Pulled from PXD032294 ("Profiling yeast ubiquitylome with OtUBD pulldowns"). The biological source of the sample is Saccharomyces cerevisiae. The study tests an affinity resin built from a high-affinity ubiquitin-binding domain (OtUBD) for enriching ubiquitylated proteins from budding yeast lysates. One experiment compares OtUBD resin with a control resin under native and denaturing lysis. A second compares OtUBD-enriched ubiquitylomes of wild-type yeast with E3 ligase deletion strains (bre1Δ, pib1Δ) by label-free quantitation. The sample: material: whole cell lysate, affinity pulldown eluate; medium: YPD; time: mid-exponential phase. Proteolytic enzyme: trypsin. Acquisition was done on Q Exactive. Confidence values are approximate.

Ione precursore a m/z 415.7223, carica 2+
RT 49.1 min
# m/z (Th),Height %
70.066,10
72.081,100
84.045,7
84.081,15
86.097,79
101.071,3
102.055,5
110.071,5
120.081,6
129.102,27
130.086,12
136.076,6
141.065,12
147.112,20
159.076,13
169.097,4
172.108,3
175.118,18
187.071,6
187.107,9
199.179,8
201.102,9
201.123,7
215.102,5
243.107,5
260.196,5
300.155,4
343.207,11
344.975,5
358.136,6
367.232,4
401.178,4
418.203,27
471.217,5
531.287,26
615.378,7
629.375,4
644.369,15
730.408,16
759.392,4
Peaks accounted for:
- 86.10: immonium L/I
- 418.20: y3
- 531.29: y4
- 175.12: y1
- 644.37: y5
- 159.08: a2
- 84.05: immonium E-H2O
- 187.07: b2
- 102.06: immonium E
- 300.16: b3
- 759.39: y6
- 401.18: y3-NH3
ID: ADLINER
Match probability: 0.60
Other candidates: ADILNER 0.35